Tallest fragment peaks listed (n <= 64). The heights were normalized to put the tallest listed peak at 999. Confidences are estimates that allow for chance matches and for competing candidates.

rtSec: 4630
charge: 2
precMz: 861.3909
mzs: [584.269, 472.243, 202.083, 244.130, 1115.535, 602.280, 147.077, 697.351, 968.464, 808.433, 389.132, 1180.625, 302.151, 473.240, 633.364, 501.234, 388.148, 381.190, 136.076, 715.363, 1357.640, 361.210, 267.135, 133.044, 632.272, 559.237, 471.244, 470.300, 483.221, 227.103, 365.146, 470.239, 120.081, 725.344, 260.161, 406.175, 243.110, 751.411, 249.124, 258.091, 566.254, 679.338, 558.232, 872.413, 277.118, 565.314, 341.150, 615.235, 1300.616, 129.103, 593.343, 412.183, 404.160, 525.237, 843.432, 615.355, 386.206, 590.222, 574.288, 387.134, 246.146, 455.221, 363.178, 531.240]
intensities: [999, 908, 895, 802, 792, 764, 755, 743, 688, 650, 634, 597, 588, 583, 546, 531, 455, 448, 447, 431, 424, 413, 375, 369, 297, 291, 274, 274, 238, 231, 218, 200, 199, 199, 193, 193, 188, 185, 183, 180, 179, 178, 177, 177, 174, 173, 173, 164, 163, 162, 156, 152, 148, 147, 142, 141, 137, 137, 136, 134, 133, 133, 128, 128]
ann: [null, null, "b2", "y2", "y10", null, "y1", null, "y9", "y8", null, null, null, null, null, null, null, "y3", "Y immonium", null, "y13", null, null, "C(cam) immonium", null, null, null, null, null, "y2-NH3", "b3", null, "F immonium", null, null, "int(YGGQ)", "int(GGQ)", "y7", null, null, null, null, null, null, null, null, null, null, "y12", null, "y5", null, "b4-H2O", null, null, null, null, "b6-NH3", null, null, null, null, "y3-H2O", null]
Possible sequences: {"SNYGGQFC(cam)GGTLVHPQ": "99%"}
Modifications: carbamidomethylation on C8 | Elemental formula: C74H108N22O24S | Calculated mass: 1720.7628 Da | Matched intensity: 37% | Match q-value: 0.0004 | Source protein: Peptidase S1 domain-containing protein (NEMVEDRAFT_v1g229125, A7S0M2) | Protein positions: 4-19 | Taxon: Nematostella vectensis

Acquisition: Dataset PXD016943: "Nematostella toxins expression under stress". This one is from Nematostella vectensis. The study asks how abiotic stress affects venom (toxin) production in the sea anemone Nematostella vectensis from populations along a latitudinal cline. For proteomics, female polyps from a Massachusetts and a North Carolina population were exposed to a combined stress (heat, salinity, UV) or kept at control conditions, and their proteomes were compared by label-free quantification, with control and stress samples run in pairs and technical triplicates. Experimental condition: material: whole polyps (3 females pooled); strain: North Carolina population; treatment: control (20 °C, normal conditions). The digestion used trypsin. How were the spectra acquired? On Q Exactive, using HCD.